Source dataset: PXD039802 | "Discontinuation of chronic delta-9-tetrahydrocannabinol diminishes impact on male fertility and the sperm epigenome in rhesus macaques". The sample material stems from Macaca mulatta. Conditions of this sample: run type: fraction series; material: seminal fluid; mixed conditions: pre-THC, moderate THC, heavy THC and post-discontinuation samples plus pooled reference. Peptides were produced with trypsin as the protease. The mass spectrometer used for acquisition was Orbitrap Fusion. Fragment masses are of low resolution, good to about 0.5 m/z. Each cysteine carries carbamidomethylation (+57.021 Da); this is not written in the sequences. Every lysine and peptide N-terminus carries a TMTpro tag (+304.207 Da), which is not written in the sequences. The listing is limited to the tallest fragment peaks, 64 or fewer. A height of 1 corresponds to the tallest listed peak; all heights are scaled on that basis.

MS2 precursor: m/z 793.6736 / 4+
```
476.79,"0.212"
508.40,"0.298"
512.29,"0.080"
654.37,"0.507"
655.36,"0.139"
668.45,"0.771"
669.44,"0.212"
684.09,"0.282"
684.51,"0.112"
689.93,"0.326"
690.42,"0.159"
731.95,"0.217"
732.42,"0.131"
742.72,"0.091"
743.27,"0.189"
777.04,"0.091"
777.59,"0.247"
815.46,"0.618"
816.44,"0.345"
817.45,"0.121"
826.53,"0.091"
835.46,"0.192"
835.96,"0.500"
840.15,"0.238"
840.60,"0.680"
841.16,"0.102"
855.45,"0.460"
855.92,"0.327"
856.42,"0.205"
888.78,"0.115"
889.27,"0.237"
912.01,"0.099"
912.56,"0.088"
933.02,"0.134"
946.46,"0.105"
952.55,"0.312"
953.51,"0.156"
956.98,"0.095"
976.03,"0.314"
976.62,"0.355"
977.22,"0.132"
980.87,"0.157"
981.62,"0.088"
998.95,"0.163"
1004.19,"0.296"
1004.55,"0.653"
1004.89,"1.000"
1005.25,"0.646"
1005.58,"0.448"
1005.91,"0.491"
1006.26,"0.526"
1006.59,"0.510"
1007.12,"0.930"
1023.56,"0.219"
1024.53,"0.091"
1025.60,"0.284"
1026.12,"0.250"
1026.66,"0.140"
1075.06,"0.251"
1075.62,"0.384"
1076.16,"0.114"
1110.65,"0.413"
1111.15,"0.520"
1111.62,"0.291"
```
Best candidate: AYDYEKSEDLQVVAHFCGK (0.99)
Chemical formula: C124[13C]21H222N28[15N]6O42S | Calculated monoisotopic mass: 3170.6528 Da | Share of listed intensity explained: 34% | Precursor neutral mass: 3170.665 Da | Residues whose order the peaks leave open: A1-D3, Y4-E5, S7-D9, G18-K19
Peak annotations:
y(2): 508.40
y(3): 668.45
y(4): 815.46
y(5): 952.55
y(5)^2: 476.79
y(6): 1023.56
y(6)^2: 512.29
y(10)^2: 731.95
b(3): 654.37
b(5): 946.46
b(6)^2: 689.93
b(9)^2: 855.45
b(10)^2: 912.01
b(11)^2: 976.03
b(12)^2: 1025.60
b(13)^2: 1075.06
b(14)^2: 1110.65
b(3) isotope: 655.36
y(3) isotope: 669.44
y(4) isotope: 816.44
y(5) isotope: 953.51
y(6) isotope: 1024.53